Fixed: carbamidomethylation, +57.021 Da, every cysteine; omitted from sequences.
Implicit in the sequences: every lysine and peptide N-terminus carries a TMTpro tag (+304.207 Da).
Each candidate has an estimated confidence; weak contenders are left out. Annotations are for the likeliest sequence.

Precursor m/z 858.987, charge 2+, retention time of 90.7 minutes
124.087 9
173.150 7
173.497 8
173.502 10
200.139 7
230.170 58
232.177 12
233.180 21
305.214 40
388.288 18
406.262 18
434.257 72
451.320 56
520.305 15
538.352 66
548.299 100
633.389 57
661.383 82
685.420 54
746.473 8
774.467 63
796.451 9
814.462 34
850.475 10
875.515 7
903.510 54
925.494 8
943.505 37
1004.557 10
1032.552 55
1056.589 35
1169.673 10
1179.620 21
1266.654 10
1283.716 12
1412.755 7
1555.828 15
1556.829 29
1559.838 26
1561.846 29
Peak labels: 451.320 (y1), 538.352 (y2), 685.420 (y3), 814.462 (y4), 943.505 (y5), 1056.589 (y6), 1169.673 (y7), 1283.716 (y8), 434.257 (b1), 548.299 (b2), 661.383 (b3), 774.467 (b4), 903.510 (b5), 1032.552 (b6), 1179.620 (b7), 1266.654 (b8), 796.451 (y4-H2O), 925.494 (y5-H2O), 406.262 (a1), 520.305 (a2), 633.389 (a3), 746.473 (a4), 875.515 (a5), 1004.557 (a6), 850.475 (precursor-NH3 2+), 305.214 (cleaved tag)
Candidate peptides:
- ENILEEFSK	0.99
Modifications: only the fixed ones
Theoretical neutral mass: 1715.9591 Da
Backbone bonds with an ion: 8 of 8
Measured neutral mass: 1715.959 Da
Order not fixed by the main ion series: none

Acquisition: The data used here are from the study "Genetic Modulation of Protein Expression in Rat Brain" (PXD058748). The sample derives from Rattus norvegicus. The sample: material: whole brain. Enzyme: trypsin. Which instrument and fragmentation? Orbitrap Fusion and HCD.